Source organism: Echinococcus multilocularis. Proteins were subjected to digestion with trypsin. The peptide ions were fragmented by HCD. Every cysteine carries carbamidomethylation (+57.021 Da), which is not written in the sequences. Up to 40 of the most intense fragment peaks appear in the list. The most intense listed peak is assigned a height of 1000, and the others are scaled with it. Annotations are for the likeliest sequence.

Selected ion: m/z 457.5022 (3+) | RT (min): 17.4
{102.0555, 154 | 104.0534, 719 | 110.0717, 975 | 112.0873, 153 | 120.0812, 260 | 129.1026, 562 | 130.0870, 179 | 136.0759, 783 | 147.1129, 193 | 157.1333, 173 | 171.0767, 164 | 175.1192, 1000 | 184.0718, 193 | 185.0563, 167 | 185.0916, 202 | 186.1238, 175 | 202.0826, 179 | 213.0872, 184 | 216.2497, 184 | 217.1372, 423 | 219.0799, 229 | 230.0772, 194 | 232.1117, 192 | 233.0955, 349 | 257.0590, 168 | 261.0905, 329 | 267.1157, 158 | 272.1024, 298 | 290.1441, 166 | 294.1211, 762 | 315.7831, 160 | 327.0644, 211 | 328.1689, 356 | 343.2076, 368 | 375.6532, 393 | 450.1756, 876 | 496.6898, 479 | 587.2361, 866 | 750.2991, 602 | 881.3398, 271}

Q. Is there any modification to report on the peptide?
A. No, there is none to report.

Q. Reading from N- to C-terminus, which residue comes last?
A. Arginine (R)

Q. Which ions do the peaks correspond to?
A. 175.12 (y1 +R) | 290.14 (y2 +D) | 450.18 (y3 +C) | 587.24 (y4 +H) | 294.12 (y4^2) | 750.30 (y5 +Y) | 375.65 (y5^2) | 881.34 (y6 +M) | 230.08 (b2 +ND) | 496.69 (y7-H2O^2) | 202.08 (a2) | 233.10 (ME-CO internal) | 261.09 (ME internal) | 102.06 (Imm-E) | 104.05 (Imm-M) | 110.07 (Imm-H) | 112.09 (Imm-R-NH3) | 136.08 (Imm-Y)

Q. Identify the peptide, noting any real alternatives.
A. NDMEMYHCDR
Match probability: 99%

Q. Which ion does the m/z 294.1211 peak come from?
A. The signal at m/z 294.1211 is annotated y4^2: the last 4 residues (HCDR), charge 2+.